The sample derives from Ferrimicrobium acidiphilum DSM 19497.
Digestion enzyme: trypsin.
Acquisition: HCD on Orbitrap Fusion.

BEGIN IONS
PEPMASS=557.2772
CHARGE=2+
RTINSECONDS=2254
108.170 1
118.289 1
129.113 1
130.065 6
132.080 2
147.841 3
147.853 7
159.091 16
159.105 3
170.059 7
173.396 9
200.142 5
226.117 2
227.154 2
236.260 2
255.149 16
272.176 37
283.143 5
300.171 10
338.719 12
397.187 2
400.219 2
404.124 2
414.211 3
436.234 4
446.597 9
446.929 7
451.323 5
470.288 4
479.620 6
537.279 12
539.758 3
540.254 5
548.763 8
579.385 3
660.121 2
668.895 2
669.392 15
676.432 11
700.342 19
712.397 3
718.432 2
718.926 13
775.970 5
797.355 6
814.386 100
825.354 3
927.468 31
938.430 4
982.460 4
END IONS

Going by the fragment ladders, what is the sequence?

With a charge of 2+, the precursor at m/z 557.2772 amounts to 1112.540 Da as a neutral molecule.

From the C-terminus, the y series, with water plus one proton (19.018) as its origin:
y 436.234: +417.216 = a gap that this step does not resolve
y 537.279: +101.045 = T
y 700.342: +163.063 = Y
y 814.386: +114.044 = N
y 927.468: +113.082 = L/I
Subtract the last y ion from the whole peptide (MH+): 186.08 = W

b ladder, read from the N-terminal end, beginning with a proton (1.007):
b2 300.171: +299.164 = a gap that may be L/I + W (this step gives no order)
b3 414.211: +114.040 = N

The steps fix WLNYT[gap 417.216], where a mass stands for residues that they leave open. I and L are not distinguished.

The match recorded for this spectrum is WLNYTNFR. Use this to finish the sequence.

NFR weighs 417.212, for the gap of 417.216.
Peptide mass: 1112.540 Da (calculated).

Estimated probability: 0.99
Marked peaks:
m/z 129.113: imm R
m/z 159.091: imm W
m/z 272.176: a2
m/z 300.171: b2
m/z 397.187: b3-NH3
m/z 414.211: b3
m/z 436.234: y3
m/z 537.279: y4
m/z 548.763: precursor-NH3^2
m/z 700.342: y5
m/z 797.355: y6-NH3
m/z 814.386: y6
m/z 927.468: y7